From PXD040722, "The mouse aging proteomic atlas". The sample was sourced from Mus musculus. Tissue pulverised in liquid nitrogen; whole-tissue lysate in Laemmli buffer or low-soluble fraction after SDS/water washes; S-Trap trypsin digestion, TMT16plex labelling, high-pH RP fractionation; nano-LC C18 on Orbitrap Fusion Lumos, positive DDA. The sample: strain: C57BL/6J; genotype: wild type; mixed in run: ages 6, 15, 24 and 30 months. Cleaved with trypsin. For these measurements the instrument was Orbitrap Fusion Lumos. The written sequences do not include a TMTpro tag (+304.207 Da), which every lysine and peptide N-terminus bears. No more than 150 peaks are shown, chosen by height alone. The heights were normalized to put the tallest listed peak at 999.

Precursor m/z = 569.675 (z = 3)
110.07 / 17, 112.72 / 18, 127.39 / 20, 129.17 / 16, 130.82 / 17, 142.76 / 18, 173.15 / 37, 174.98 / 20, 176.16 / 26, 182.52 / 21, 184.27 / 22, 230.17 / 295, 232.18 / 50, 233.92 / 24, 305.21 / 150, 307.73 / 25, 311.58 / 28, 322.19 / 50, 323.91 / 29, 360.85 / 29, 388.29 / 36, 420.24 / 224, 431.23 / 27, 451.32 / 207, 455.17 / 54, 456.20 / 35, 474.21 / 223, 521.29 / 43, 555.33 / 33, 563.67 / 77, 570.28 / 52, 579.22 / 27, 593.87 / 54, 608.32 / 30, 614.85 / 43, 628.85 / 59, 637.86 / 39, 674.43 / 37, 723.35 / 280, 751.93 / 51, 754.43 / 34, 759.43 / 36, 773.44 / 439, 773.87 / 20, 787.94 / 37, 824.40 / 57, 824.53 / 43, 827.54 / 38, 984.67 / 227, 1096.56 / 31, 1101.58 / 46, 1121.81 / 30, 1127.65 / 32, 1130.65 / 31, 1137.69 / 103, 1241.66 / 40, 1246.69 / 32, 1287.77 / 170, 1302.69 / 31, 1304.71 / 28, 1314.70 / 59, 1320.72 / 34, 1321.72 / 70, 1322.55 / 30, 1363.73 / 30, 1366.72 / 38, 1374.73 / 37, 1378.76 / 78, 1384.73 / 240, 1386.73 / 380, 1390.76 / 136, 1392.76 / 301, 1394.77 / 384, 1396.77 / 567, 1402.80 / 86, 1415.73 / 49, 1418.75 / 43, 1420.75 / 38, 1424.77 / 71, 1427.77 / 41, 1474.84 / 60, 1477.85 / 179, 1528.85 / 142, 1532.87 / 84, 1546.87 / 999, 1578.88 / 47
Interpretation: DTSDTKK (confidence 98%)
Mods: only the fixed ones; Molecular formula: C55[13C]21H130N12[15N]6O24; Share of listed intensity explained: 19%; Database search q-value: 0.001; Protein match: Triadin (Trdn, E9Q9K5); Taxon: Mus musculus; Precursor neutral mass: 1706.003 Da
Peak assignments: 305.21 is tag ion; 420.24 is b1; 451.32 is y1; 521.29 is b2; 563.67 is precursor-H2O^3; 593.87 is y5^2; 608.32 is b3; 628.85 is b6^2; 723.35 is b4; 824.40 is b5; 984.67 is y3; 1287.77 is y6